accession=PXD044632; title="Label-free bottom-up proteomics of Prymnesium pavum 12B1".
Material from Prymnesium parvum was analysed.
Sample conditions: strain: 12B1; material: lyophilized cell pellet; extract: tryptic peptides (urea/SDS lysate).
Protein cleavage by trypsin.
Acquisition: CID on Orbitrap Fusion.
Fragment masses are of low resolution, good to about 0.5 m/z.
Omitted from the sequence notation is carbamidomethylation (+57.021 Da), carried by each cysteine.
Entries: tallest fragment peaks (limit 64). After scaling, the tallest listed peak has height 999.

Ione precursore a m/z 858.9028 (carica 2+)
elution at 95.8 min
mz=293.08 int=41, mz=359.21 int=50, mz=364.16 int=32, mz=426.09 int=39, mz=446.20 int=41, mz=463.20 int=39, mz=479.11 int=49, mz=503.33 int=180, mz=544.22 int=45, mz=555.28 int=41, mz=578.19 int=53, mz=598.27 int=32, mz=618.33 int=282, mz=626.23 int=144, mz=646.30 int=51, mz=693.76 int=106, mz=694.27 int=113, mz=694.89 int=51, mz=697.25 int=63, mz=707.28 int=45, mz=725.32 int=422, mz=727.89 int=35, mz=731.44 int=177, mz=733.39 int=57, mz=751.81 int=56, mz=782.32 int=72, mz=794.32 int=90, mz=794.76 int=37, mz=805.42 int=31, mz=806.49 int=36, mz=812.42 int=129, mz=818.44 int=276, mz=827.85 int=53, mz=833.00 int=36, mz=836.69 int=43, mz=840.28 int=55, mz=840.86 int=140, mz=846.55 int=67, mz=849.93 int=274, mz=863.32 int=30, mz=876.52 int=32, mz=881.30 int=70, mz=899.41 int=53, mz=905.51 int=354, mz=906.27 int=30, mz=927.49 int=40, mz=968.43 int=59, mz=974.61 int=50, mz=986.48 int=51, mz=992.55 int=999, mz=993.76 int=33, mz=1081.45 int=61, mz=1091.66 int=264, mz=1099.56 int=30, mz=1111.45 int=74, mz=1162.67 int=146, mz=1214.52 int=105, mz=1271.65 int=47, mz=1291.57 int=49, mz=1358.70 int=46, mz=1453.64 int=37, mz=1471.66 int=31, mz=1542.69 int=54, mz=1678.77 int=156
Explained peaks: 359.21: y3, 446.20: y4, 503.33: y5, 618.33: y6, 731.44: y7, 818.44: y8, 905.51: y9, 992.55: y10, 1091.66: y11, 1162.67: y12, 1291.57: y13, 646.30: y13(2+), 727.89: y14(2+), 426.09: b3, 555.28: b4, 626.23: b5, 725.32: b6, 812.42: b7, 899.41: b8, 986.48: b9, 1099.56: b10, 1214.52: b11, 1271.65: b12, 1358.70: b13, 1471.66: b14, 1542.69: b15, 974.61: y10-H2O, 707.28: b6-H2O, 794.32: b7-H2O, 968.43: b9-H2O, 1081.45: b10-H2O, 1453.64: b14-H2O, 598.27: a5, 849.93: p-H2O(2+)
Match: FDYEAVSSSLDGSLAR - confident
Chemical formula: C74H113N19O28; Calculated mass: 1715.8002 Da; Precursor error: -5.4 ppm; Bond coverage: 14 of 15; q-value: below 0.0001; From protein: NADP-dependent oxidoreductase domain-containing protein (AB1Y20_016454, A0AB34IE80); Protein positions: 102-117